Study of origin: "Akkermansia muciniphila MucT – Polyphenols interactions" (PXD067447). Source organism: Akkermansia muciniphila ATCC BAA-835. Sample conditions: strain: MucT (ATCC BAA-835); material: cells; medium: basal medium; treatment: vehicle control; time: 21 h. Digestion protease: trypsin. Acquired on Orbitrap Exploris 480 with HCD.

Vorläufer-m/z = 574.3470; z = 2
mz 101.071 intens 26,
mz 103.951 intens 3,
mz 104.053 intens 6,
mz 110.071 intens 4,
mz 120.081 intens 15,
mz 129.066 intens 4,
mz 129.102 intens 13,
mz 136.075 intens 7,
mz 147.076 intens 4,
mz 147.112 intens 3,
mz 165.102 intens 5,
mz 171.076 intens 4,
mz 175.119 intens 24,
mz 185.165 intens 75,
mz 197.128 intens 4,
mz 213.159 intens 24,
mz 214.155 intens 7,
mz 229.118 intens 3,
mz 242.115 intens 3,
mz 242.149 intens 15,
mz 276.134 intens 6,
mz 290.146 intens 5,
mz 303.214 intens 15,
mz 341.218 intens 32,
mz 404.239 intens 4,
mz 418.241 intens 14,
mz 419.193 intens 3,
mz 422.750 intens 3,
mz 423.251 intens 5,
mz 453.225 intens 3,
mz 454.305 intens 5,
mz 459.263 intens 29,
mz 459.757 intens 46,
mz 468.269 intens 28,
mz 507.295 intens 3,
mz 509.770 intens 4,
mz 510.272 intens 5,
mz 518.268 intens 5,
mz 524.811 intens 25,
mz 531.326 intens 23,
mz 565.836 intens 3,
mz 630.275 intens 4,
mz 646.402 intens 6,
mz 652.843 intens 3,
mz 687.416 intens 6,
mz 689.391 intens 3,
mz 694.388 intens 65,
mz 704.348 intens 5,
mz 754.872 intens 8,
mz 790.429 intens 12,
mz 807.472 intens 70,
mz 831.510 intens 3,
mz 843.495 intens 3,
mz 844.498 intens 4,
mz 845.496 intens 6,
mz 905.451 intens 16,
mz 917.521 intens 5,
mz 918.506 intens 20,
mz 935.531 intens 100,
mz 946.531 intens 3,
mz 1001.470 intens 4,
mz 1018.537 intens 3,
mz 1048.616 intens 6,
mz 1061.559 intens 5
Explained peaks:
m/z 175.119: y1
m/z 290.146: y2
m/z 418.241: y3
m/z 531.326: y4
m/z 694.388: y5
m/z 807.472: y6
m/z 404.239: y6 2+
m/z 935.531: y7
m/z 468.269: y7 2+
m/z 1048.616: y8
m/z 524.811: y8 2+
m/z 213.159: b2
m/z 341.218: b3
m/z 454.305: b4
m/z 917.521: y7-H2O
m/z 918.506: y7-NH3
m/z 459.263: y7-H2O 2+
m/z 459.757: y7-NH3 2+
m/z 185.165: a2
m/z 565.836: parent-NH3 2+
m/z 101.071: Imm-Q
m/z 136.075: Imm-Y
Shortlist:
1) VIQLYLKDR	0.99
Modifications: none
Explained intensity: 73%
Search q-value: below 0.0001
Protein: 6-phosphogluconate dehydrogenase NAD-binding (Amuc_1944, B2UNP1)
Residues: 65-73
Taxon: Akkermansia muciniphila
Neutral mass: 1146.679 Da
Residues the ladder does not order: none
Probably co-isolated: GALDCLGVDKR, 2+, precursor 573.80. Ions: b2 129.066, b3 242.149, y2 303.214, y6 687.416, y7 790.429, y8 905.451, y9 1018.537